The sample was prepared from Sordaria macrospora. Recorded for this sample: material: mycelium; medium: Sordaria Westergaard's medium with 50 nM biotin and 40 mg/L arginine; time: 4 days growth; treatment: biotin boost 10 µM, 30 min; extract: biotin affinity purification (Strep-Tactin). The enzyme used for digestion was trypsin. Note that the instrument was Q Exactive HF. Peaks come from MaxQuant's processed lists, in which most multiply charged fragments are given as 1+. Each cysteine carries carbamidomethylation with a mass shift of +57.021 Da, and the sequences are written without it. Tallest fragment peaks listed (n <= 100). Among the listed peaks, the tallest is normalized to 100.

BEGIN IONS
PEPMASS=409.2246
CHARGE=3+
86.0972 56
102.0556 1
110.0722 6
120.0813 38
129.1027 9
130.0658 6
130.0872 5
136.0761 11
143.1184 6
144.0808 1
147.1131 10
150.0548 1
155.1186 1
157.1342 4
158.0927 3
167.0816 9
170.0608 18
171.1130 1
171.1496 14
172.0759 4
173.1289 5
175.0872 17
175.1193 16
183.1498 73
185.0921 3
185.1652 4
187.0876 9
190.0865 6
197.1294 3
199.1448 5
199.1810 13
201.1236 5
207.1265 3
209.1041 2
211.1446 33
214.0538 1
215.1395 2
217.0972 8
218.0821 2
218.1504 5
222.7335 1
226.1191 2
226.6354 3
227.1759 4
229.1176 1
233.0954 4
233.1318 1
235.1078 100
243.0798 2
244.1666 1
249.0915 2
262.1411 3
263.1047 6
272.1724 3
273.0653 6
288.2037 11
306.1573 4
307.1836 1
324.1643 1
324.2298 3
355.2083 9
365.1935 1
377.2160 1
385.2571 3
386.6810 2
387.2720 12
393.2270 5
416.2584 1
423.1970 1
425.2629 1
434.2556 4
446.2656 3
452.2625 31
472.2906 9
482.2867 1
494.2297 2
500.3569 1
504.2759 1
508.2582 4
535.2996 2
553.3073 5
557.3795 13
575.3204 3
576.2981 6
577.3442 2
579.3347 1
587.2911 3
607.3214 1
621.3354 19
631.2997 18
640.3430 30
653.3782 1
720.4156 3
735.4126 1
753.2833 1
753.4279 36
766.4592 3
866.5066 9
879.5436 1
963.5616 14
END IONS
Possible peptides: {"DFPIISTPHAK": "firm, 99%"}
Mods: none | Calculated mass: 1224.6503 Da | Mass error: +1.4 ppm | Share of listed intensity explained: 61% | Backbone bonds with an ion: 9 of 10 | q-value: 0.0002 | Species: Sordaria macrospora | Precursor neutral mass: 1224.652 Da | Order taken from the database: D1-F2
Interpreted peaks: 147.1131 [y1+] | 218.1504 [y2+] | 355.2083 [y3+] | 452.2625 [y4+] | 226.6354 [y4++] | 553.3073 [y5+] | 640.3430 [y6+] | 753.4279 [y7+] | 377.2160 [y7++] | 866.5066 [y8+] | 963.5616 [y9+] | 482.2867 [y9++] | 263.1047 [b2+] | 129.1027 [y1-H2O+] | 130.0872 [y1-NH3+] | 201.1236 [y2-NH3+] | 535.2996 [y5-H2O+] | 735.4126 [y7-H2O+] | 235.1078 [a2+] | 183.1498 [internal PI-CO] | 199.1810 [internal II-CO] | 209.1041 [internal HA] | 211.1446 [internal PI] | 227.1759 [internal II] | 306.1573 [internal PHA] | 324.2298 [internal PII] | 423.1970 [internal STPH] | 86.0972 [imm L/I] | 110.0722 [imm H] | 120.0813 [imm F]